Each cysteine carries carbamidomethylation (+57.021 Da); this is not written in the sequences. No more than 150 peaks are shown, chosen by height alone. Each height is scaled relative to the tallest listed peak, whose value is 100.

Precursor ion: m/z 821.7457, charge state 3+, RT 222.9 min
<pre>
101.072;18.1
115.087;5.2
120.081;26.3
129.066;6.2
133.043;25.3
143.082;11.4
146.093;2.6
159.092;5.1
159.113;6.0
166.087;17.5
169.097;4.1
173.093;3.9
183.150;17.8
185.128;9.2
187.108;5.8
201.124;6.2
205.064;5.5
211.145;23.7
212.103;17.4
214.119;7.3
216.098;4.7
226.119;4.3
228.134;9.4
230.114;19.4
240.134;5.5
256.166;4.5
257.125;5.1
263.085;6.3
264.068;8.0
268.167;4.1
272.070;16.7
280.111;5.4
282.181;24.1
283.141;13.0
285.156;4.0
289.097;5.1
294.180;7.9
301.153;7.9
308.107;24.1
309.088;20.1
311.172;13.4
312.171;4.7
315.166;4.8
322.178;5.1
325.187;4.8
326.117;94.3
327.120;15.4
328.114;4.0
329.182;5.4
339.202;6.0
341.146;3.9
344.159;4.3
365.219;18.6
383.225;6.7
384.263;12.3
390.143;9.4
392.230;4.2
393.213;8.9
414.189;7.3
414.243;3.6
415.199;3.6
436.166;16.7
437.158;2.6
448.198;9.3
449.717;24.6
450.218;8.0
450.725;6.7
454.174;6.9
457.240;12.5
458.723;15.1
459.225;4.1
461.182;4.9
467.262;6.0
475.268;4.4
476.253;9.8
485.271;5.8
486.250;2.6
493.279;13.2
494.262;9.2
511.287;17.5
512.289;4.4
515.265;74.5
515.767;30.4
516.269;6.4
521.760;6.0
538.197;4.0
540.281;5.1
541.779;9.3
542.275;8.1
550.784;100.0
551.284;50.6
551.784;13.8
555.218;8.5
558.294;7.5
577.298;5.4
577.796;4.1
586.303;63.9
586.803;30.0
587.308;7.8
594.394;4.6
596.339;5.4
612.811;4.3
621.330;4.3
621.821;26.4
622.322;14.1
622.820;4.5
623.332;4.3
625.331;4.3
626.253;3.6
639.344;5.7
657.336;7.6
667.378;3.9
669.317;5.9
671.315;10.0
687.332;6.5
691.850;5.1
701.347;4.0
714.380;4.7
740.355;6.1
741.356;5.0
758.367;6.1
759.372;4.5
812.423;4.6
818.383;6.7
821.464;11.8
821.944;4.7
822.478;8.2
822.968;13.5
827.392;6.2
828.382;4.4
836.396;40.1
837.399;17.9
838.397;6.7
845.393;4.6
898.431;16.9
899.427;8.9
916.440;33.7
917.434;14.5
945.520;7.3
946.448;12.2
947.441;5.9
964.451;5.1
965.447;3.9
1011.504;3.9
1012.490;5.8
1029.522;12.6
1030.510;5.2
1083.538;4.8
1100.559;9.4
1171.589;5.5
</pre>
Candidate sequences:
#1 LSQQTEASALAAAASVQPLATQCF - 0.99
Elemental formula: C105H171N29O37S | Precursor mass error: +1.7 ppm | Share of listed intensity explained: 42% | Bond coverage: 18 of 23 | Residues the ladder does not order: L1-S2, A13-V16, P18-L19
Peak annotations: 101.072 [immonium Q]; 120.081 [immonium F]; 133.043 [immonium C(cam)]; 166.087 [y1]; 201.124 [b2]; 212.103 [internal ASA-18]; 214.119 [internal AAA]; 230.114 [internal ASA]; 256.166 [internal ALA]; 282.181 [internal PLA]; 283.141 [internal ATQ-18]; 285.156 [internal AAAA]; 301.153 [internal ATQ]; 308.107 [y2-18]; 311.172 [b3-18]; 315.166 [internal SVQ]; 325.187 [internal VQP]; 326.117 [y2]; 327.120 [y2 iso1]; 329.182 [b3]; 339.202 [internal QPL]; 344.159 [internal SQQ]; 390.143 [internal TQC]; 436.166 [y3-18]; 454.174 [y3]; 457.240 [b4]; 461.182 [internal ATQC]; 511.287 [internal PLATQ]; 512.289 [internal PLATQ iso1]; 538.197 [y4-17]; 540.281 [b5-18]; 555.218 [y4]; 558.294 [b5]; 626.253 [y5]; 669.317 [b6-18]; 671.315 [internal PLATQC]; 687.332 [b6]; 740.355 [b7-18]; 741.356 [b7-18 iso1]; 758.367 [b7]; 759.372 [b7 iso1]; 818.383 [y7-18]; 827.392 [b8-18]; 828.382 [b8-17]; 836.396 [y7]; 837.399 [y7 iso1]; 838.397 [y7 iso2]; 845.393 [b8]; 898.431 [b9-18]; 899.427 [b9-18 iso1]; 916.440 [b9]; 946.448 [y8-18]; 964.451 [y8]; 965.447 [y8 iso1]; 1011.504 [b10-18]; 1012.490 [b10-17]; 1029.522 [b10]; 1083.538 [b11-17]; 1100.559 [b11]; 1171.589 [b12]

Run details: Derived from Homo sapiens. The sample: material: formalin-fixed paraffin-embedded tumor tissue; clinical group: diffuse large B-cell lymphoma; mixed: patient tumor and super-SILAC cell line standard; extract: tryptic peptides, strong anion exchange fractionation. How were the ions fragmented? By HCD.